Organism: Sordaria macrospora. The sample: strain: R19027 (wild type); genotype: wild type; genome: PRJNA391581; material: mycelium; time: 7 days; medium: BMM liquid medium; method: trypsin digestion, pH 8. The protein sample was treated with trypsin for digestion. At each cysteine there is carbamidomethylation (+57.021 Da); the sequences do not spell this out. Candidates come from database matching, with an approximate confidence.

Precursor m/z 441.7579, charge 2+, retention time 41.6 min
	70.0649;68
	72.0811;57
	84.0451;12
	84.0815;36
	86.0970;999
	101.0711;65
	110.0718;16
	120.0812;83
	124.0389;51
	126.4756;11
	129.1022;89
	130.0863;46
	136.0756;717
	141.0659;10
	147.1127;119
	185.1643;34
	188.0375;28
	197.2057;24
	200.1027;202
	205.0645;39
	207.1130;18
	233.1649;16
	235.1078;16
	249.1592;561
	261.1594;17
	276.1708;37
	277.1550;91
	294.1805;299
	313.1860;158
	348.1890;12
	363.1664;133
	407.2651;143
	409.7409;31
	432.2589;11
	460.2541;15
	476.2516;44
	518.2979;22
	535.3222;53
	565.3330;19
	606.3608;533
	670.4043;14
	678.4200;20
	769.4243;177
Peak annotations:
ion	m/z
y1	147.11
y2	294.18
y3	407.27
y4	535.32
y5	606.36
y6	769.42
b2	277.16
b3	348.19
b4	476.25
y1-H2O	129.10
y1-NH3	130.09
y2-H2O	276.17
y4-NH3	518.30
a2	249.16
internal AQ	200.10
internal YA-CO	207.11
internal IF-CO	233.16
internal YA	235.11
internal IF	261.16
internal AQI	313.19
internal YAQ	363.17
internal AQIF	460.25
imm(Q-NH3)	84.05
imm(K-NH3)	84.08
imm(L/I)	86.10
imm(Q)	101.07
imm(F)	120.08
imm(Y)	136.08
What it could be:
1. LYAQIFK (confidence 0.99)
Chemical formula: C44H67N9O10
Share of listed intensity explained: 92%
Source protein: Alpha-mannosidase (SMACR_00353, A0A8S8ZHH8)
Protein positions: 633-639
Protein's organism: Sordaria macrospora
Order taken from the database: none